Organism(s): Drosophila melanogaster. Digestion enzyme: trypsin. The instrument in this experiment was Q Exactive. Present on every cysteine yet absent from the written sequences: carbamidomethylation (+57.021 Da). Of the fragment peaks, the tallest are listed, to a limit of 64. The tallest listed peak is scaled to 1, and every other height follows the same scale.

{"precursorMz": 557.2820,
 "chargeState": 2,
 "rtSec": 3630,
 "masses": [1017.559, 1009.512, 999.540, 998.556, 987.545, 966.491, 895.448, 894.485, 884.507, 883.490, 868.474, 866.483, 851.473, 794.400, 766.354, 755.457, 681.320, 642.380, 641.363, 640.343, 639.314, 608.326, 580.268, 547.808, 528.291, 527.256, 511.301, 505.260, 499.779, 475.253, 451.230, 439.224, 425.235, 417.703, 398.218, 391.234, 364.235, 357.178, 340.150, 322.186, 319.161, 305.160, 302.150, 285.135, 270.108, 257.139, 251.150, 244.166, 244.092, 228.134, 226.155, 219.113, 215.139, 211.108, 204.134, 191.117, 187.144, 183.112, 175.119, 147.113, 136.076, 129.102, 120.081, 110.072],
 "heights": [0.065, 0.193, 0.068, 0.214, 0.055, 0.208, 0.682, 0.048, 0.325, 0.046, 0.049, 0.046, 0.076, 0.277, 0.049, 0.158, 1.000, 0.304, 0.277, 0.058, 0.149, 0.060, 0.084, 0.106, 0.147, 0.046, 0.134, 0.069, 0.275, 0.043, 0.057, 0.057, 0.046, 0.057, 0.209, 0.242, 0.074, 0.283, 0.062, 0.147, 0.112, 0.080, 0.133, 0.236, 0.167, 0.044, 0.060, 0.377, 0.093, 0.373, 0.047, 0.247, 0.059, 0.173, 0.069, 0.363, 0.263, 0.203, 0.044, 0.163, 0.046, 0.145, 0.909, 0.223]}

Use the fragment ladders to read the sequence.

The neutral mass is 1112.549 Da for the 2+ precursor at m/z 557.2820.

y ions read from the C-terminal end; the starting point is water plus a proton (19.018):
y1 175.119: +156.101 = R
y2 322.186: +147.067 = F
y3 451.230: +129.044 = E
y4 580.268: +129.038 = E
y5 681.320: +101.052 = T
y6 794.400: +113.080 = L/I
y7 895.448: +101.048 = T
y8 966.491: +71.043 = A
Subtracting the last y ion from MH+: 147.07 = F

Result: FATITEEFR, 1112.550 Da (calculated). The steps do not tell L from I, so the letters chosen there are not shown by the ladders.

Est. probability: 99%
Fragment assignments:
y1+	175.119
y2+	322.186
y3+	451.230
y4+	580.268
y5+	681.320
y6+	794.400
y7+	895.448
y8+	966.491
b2+	219.113
y2-NH3+	305.160
y7-H2O++	439.224
b3-H2O+	302.150
a2+	191.117
immonium F	120.081